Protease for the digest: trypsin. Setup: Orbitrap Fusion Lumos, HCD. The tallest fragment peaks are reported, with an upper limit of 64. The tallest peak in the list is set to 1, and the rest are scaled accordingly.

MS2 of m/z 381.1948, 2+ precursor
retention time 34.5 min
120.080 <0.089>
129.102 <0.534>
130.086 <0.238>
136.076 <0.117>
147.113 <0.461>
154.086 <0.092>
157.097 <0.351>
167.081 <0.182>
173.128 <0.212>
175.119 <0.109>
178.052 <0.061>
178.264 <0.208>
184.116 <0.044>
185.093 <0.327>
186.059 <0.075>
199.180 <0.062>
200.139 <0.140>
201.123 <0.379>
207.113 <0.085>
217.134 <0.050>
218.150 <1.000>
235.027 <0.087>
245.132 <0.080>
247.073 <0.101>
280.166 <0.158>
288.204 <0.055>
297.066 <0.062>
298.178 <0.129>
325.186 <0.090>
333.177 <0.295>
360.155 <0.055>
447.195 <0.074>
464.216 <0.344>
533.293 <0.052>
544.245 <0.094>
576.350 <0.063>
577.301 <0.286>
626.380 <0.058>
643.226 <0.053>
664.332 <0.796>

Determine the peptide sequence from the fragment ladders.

Neutral precursor mass: 760.375 Da, from m/z 381.1948 at charge 2+.

y ladder (C-terminus first), start = water + proton (19.018):
y1 147.113: +128.095 = K
y2 218.150: +71.037 = A
y3 333.177: +115.027 = D
y4 464.216: +131.039 = M
y5 577.301: +113.085 = L/I
y6 664.332: +87.031 = S
Last y ion to whole peptide (MH+): 97.05 = P

Reading the b ions from the N-terminus, with a proton (1.007) as the start:
b2 185.093: +184.086 = possibly P + S (order not shown)
b3 298.178: +113.085 = L/I
b5 544.245: +246.067 = possibly D + M (order not shown)
(MH+ - H2O) less the final b ion: 199.13 = possibly A + K (order not shown)

Match: PSLMDAK, calculated mass 760.379 Da. The mass differences alone cannot distinguish L from I.

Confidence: firm, 99%
Peak labels: 129.102 y1-H2O+, 130.086 y1-NH3+, 147.113 y1+, 157.097 a2+, 167.081 b2-H2O+, 185.093 b2+, 200.139 y2-H2O+, 201.123 y2-NH3+, 218.150 y2+, 245.132 internal-LM, 247.073 internal-MD, 280.166 b3-H2O+, 298.178 b3+, 333.177 y3+, 447.195 y4-NH3+, 464.216 y4+, 544.245 b5+, 577.301 y5+, 664.332 y6+